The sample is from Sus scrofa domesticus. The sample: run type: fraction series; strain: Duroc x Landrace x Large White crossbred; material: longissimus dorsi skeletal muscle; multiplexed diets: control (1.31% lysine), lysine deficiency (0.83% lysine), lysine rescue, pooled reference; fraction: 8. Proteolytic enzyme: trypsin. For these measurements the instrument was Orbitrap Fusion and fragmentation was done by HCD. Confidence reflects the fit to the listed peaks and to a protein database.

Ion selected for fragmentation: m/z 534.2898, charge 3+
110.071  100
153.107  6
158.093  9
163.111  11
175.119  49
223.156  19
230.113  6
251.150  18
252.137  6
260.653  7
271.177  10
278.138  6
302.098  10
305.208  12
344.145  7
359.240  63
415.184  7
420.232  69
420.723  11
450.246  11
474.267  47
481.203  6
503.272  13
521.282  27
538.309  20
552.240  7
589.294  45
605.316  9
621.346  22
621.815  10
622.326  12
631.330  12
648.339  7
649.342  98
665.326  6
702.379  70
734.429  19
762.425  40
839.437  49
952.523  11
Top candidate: (itraq8)-DTQIHLDDALR 35%; alternatively (itraq8)-DTQLHLDDAIR 30%; alternatively (itraq8)-DTQLHLDDALR 30%
The I/L forms fit the peaks equally well.
Neutral mass: 1599.848 Da
Matched peaks under the best match: 110.071: immonium H, 158.093: y1-NH3, 175.119: y1, 223.156: int(IH-CO), 230.113: int(TQ), 251.150: int(IH), 271.177: y2-NH3, 302.098: int(DDA), 344.145: int(LDD), 359.240: y3, 415.184: int(LDDA), 450.246: b5++, 474.267: y4, 481.203: int(HLDD), 503.272: b2-H2O, 521.282: b2, 589.294: y5, 621.346: a3, 621.815: b8++, 631.330: b3-H2O, 649.342: b3, 702.379: y6, 762.425: b4, 839.437: y7, 952.523: y8